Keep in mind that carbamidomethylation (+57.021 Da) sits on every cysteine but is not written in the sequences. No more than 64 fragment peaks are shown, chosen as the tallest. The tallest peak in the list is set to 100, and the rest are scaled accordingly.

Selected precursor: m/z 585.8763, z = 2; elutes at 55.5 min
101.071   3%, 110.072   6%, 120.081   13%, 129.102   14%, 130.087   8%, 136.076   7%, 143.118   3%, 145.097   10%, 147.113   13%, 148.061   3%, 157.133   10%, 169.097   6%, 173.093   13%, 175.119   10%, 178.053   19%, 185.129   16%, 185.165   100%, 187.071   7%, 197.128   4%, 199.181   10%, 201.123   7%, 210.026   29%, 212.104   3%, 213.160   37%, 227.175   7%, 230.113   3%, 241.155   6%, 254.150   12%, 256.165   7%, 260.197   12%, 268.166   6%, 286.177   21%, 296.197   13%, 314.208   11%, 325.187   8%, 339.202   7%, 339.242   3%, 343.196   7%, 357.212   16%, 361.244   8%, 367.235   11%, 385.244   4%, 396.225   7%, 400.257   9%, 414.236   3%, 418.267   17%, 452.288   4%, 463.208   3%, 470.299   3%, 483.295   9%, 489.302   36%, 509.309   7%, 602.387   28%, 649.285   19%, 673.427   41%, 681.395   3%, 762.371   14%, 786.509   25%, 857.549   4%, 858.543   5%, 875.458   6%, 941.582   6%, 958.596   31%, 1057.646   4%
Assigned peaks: 185.165: a_2, 673.427: y_7, 213.160: b_2, 489.302: y_5, 958.596: y_10, 602.387: y_6, 786.509: y_8, 286.177: internal TAL, 418.267: y_4, 357.212: internal TALA, 185.129: internal AL, 129.102: y_1-18, 296.197: b_3-18, 173.093: internal TA, 147.113: y_1, 260.197: y_2, 314.208: b_3, 367.235: b_4-18, 157.133: internal AL-28, 145.097: internal TA-28, 400.257: y_4-18, 361.244: y_3, 130.087: y_1-17, 256.165: internal ALA, 201.123: internal VT, 343.196: internal IAGT, 268.166: internal TAL-18, 857.549: y_9, 385.244: b_4, 230.113: internal AGT, 212.104: internal AGT-18
Best hit: IVTALAIAGTLK, almost certain, 99%
Mods: none | Formula: C54H99N13O15 | Theoretical neutral mass: 1169.7384 Da | Matched intensity: 68% | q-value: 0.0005 | From protein: Aconitate hydratase, mitochondrial (Aco2, Q99KI0) | Position in protein: 495-506 | Protein's organism: Mus musculus | Neutral mass: 1169.738 Da | Specificity: one end was not made by the enzyme | Residues whose order the peaks leave open: I1-V2

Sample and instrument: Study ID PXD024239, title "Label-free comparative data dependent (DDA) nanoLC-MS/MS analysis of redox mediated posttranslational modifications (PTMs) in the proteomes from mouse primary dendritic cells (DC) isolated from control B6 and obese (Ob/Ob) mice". The sample comes from Mus musculus. The study asks whether obesity and type 2 diabetes-like metabolic conditions increase glycation, glycoxidation and carbonylation of proteins in antigen presenting cells. Dendritic cells were isolated from leptin-deficient Ob/Ob mice and age-matched C57BL/6 controls in biological triplicates, and label-free bottom-up proteomics mapped redox-mediated post-translational modifications. Splenic dendritic cells (Flt3-L expanded) lysed; reduced (TCEP), alkylated (iodoacetamide), digested with Lys-C, trypsin and Glu-C; C18 desalted. Easy nLC 1000, 120 min gradient, Q Exactive HF positive DDA top15 HCD; technical duplicates. Peptides were produced with trypsin as the protease. Spectra were acquired on Q Exactive HF.